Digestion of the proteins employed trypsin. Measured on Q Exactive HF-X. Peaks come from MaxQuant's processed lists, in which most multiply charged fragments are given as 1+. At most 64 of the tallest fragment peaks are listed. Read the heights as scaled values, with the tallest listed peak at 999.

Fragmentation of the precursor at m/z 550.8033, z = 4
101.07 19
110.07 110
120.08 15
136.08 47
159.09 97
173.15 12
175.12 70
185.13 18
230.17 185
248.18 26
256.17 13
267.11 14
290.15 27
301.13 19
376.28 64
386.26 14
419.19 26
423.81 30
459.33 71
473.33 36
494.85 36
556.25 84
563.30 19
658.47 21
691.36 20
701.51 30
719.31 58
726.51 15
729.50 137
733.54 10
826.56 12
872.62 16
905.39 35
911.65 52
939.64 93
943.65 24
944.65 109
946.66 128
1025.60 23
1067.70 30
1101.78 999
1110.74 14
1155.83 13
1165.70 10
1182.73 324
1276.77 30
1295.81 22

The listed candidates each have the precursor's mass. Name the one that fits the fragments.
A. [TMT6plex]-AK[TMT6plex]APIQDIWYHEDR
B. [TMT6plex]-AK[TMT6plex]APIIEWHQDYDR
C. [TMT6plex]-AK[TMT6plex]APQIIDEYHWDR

[TMT6plex]-AK[TMT6plex]APIQDIWYHEDR, choice A. Matching the b and y ions to the spectrum gives 13 for A, 6 for B and 8 for C.

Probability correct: 99%
Peak identities:
| m/z | ion |
|---|---|
| 101.07 | immonium Q |
| 110.07 | immonium H |
| 136.08 | immonium Y |
| 159.09 | immonium W |
| 175.12 | y1 |
| 230.17 | whole tag |
| 290.15 | y2 |
| 419.19 | y3 |
| 556.25 | y4 |
| 658.47 | b2 |
| 701.51 | a3 |
| 719.31 | y5 |
| 729.50 | b3 |
| 826.56 | b4 |
| 905.39 | y6 |
| 911.65 | a5 |
| 939.64 | b5 |
| 1067.70 | b6 |
| 1165.70 | b7-NH3 |
| 1182.73 | b7 |
| 1295.81 | b8 |